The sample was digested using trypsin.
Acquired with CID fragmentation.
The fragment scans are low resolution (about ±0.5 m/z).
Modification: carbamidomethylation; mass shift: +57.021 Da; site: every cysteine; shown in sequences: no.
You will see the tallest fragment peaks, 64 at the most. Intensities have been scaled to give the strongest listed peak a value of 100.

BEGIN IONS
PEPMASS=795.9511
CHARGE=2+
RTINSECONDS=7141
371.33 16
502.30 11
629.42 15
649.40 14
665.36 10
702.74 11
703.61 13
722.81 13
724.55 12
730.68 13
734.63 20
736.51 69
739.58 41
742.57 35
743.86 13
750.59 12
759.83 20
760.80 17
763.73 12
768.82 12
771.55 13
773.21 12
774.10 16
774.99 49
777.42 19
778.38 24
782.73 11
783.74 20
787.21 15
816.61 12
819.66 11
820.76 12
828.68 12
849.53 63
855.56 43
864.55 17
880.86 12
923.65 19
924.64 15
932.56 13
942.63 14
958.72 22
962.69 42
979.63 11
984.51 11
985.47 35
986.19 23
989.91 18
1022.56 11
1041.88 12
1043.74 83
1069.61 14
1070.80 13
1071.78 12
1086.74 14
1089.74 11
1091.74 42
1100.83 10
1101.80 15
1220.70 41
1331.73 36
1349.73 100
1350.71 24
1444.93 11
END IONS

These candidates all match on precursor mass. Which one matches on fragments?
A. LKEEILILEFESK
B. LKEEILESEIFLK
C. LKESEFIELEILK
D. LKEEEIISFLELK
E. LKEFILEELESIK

The answer is LKEEEIISFLELK, option D.

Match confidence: 99%
Assigned peaks: 1349.73: y11, 736.51: y6, 849.53: y7, 855.56: b7, 962.69: y8, 1091.74: y9, 1220.70: y10, 739.58: y12++, 1331.73: b11, 742.57: b6, 1350.71: y11 iso1, 371.33: b3, 629.42: b5, 787.21: precursor-H2O++, 649.40: y5, 942.63: b8, 724.55: b6-H2O, 1089.74: b9, 1444.93: b12, 502.30: y4